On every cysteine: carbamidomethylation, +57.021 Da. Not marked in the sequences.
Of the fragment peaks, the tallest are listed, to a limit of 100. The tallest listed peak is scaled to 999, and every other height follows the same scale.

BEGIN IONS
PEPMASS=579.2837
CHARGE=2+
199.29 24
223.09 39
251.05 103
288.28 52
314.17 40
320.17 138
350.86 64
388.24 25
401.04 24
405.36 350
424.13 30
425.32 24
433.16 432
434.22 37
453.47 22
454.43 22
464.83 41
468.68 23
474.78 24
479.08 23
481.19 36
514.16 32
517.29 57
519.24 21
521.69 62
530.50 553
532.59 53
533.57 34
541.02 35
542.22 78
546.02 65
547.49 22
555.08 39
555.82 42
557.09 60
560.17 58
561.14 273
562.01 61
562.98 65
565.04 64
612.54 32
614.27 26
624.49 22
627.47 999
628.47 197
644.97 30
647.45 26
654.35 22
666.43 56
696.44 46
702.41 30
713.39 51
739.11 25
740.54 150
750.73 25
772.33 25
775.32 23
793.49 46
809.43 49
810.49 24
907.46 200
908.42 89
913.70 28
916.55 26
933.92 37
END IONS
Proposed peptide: SYS[+79.9663]LPEILR - confident
Mods: phosphorylation on S3; Precursor mass error: -0.1 ppm; Bonds covered: 4 of 8; Measured neutral mass: 1156.553 Da; Residues the ladder does not order: S1-Y2, P5-I7, L8-R9
Fragment annotation: y2 at 288.28 | y5 at 627.47 | y6 at 740.54 | y7 at 907.46 | b2 at 251.05 | y7-H3PO4 at 809.43 | y7-H3PO4++ at 405.36 | b3-H3PO4 at 320.17 | b4-H3PO4 at 433.16 | b7-H3PO4 at 772.33 | a2 at 223.09 | b4-H3PO4 iso1 at 434.22 | y5 iso1 at 628.47 | y7-H3PO4 iso1 at 810.49 | y7 iso1 at 908.42

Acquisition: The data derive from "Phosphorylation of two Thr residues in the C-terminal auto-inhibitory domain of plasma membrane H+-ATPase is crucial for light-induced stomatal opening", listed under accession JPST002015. This one is from Arabidopsis thaliana. Experimental condition: material: guard cell protoplasts; extract: phosphopeptides (HAMMOC enrichment). Protein cleavage by trypsin. Data were collected on LTQ Orbitrap. Fragment masses are of low resolution, good to about 0.5 m/z.